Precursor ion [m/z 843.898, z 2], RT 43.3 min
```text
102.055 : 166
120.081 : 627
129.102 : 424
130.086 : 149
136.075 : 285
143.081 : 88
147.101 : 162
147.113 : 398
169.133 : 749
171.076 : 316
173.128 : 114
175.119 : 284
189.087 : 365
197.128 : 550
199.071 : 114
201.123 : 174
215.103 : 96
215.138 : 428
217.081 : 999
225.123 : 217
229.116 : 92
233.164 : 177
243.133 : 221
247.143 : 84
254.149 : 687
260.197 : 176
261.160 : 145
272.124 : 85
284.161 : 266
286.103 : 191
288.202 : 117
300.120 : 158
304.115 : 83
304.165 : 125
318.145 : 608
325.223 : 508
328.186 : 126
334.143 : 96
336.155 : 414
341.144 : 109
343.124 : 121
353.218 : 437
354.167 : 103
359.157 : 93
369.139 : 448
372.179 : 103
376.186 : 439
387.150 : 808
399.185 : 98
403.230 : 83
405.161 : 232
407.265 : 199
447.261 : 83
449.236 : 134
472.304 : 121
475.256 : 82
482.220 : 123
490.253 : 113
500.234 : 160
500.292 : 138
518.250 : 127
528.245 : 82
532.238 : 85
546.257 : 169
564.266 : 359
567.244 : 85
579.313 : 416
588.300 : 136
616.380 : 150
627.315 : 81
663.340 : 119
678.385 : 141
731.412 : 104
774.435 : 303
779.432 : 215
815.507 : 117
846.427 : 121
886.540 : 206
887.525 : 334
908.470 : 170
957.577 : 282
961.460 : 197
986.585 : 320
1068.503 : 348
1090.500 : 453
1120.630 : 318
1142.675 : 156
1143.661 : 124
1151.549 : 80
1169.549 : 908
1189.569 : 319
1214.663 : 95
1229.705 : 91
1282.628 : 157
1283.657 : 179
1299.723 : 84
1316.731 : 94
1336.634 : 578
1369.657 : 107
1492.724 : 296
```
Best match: TDTSITC[Carbamidomethyl]ETVGDFIK, 99%
Modified residues: carbamidomethylation on C7
Calculated mass: 1685.7818 Da
Intensity explained: 36%
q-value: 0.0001
Measured neutral mass: 1685.781 Da
Stretches of unproven order: T1-D2, G11-D12
Ions assigned:
102.055,imm(E)
120.081,imm(F)
129.102,y1-H2O
130.086,y1-NH3
147.113,y1
189.087,a2
199.071,b2-H2O
217.081,b2
260.197,y2
272.124,internal VGD
286.103,internal DTS-H2O
300.120,b3-H2O
304.115,internal DTS
376.186,internal DFI
387.150,b4-H2O
405.161,b4
407.265,y3
490.253,a5
500.234,b5-H2O
518.250,b5
579.313,y5
678.385,y6
779.432,y7
908.470,y8
1068.503,y9
1151.549,y10-H2O
1169.549,y10
1282.628,y11
1369.657,y12

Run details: The sample was sourced from Arabidopsis thaliana. Sample conditions: material: anthers; time: flower stage 12-15; genotype: QQS overexpression (35S:QQS-Flag); extract: anti-FLAG immunoprecipitation. The sample was digested using trypsin. For these measurements the instrument was LTQ and fragmentation was done by HCD.